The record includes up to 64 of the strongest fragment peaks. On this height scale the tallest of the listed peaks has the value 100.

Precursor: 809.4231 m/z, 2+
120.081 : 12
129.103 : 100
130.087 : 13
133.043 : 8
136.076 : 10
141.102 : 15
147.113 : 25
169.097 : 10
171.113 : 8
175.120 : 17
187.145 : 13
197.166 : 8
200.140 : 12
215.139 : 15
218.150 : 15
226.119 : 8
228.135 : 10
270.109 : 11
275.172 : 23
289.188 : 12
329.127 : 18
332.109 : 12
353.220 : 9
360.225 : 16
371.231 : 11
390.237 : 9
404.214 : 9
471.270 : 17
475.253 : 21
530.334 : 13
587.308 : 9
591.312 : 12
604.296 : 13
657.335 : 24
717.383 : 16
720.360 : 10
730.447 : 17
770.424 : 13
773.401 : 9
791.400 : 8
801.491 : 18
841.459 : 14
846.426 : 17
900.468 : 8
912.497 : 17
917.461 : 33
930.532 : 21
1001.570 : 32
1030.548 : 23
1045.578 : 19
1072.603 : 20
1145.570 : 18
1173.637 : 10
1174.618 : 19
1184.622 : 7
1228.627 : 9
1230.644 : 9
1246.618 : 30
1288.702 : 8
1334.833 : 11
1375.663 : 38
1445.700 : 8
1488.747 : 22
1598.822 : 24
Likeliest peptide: LTDDTAAEASIAVAAAK
ID confidence: very strong
PTMs: none; Formula: C68H116N18O27; Calculated monoisotopic mass: 1616.8257 Da; Mass error: +3.7 ppm; Explained intensity: 34%; Bonds covered: 11 of 16; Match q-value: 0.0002; Stretches of unproven order: L1-T2, D3-T5, S10-I11, A12-V13
Annotated peaks:
* 129.103 = y_1-H2O
* 1001.570 = y_11
* 147.113 = y_1
* 930.532 = y_10
* 1072.603 = y_12
* 801.491 = y_9
* 730.447 = y_8
* 360.225 = y_4
* 218.150 = y_2
* 215.139 = b_2
* 187.145 = a_2
* 130.087 = y_1-NH3
* 530.334 = y_6
* 200.140 = y_2-H2O
* 332.109 = int. TDD
* 289.188 = y_3
Likely interfering peptide: KLETDLAELEAEGAK [z=2] - y_3 275.172, b_3 371.231, y_4 404.214, y_5 475.253, b_5 587.308, y_6 604.296, y_7 717.383, y_8 846.426, b_8 900.468, y_9 917.461, y_10 1030.548, y_11 1145.570, y_12 1246.618, y_13 1375.663, y_14 1488.747

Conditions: Organism(s): Streptomyces rimosus subsp. rimosus. Experimental condition: material: cells. The digest was prepared with trypsin. The instrument used was Q Exactive HF. Charge deconvolution was applied to those fragments whose charge was readable.